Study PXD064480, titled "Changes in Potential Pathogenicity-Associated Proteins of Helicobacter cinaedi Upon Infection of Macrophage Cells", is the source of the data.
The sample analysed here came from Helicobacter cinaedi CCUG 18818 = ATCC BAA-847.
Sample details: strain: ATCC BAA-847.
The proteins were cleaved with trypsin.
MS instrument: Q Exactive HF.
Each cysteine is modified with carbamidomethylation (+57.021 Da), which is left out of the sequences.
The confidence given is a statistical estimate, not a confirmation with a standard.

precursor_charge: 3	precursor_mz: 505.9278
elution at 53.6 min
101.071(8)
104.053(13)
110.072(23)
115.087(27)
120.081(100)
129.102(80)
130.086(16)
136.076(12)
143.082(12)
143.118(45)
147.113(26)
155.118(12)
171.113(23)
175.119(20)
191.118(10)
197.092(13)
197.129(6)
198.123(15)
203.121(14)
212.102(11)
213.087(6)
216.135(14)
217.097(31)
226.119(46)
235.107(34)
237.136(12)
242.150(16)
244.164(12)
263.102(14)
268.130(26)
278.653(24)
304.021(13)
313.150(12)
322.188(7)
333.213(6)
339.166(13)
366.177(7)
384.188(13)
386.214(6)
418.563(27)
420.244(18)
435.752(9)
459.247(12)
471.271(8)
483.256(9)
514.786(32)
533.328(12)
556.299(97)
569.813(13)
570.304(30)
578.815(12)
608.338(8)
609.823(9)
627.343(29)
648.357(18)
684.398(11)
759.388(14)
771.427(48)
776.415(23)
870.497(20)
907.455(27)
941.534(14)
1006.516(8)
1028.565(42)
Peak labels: 175.119 y1, 322.188 y2, 459.247 y3, 556.299 y4, 278.653 y4^2, 684.398 y5, 771.427 y6, 386.214 y6^2, 870.497 y7, 435.752 y7^2, 941.534 y8, 471.271 y8^2, 1028.565 y9, 514.786 y9^2, 578.815 y10^2, 627.343 y11^2, 418.563 y11^3, 263.102 b2, 569.813 y10-18^2, 570.304 y10-17^2, 235.107 a2, 143.118 int AV-28, 171.113 int AV, 198.123 int PQ-28, 213.087 int DP, 216.135 int SK, 226.119 int PQ, 313.150 int PQS, 384.188 int PQSA, 483.256 int PQSAV, 101.071 immonium Q, 110.072 immonium H, 120.081 immonium F
Ranking:
* FDPQSAVSKPHFR (confident, 99%)
PTMs: none | Chemical formula: C69H102N20O19 | Monoisotopic mass: 1514.7630 Da | Precursor error: -0.9 ppm | Explained intensity: 61% | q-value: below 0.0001 | From protein: Fumarate reductase iron-sulfur subunit (frdB, A0AAI8MPD6) | Residues: 18-30 | Organism: Helicobacter cinaedi | Order not fixed by the main ion series: F1-D2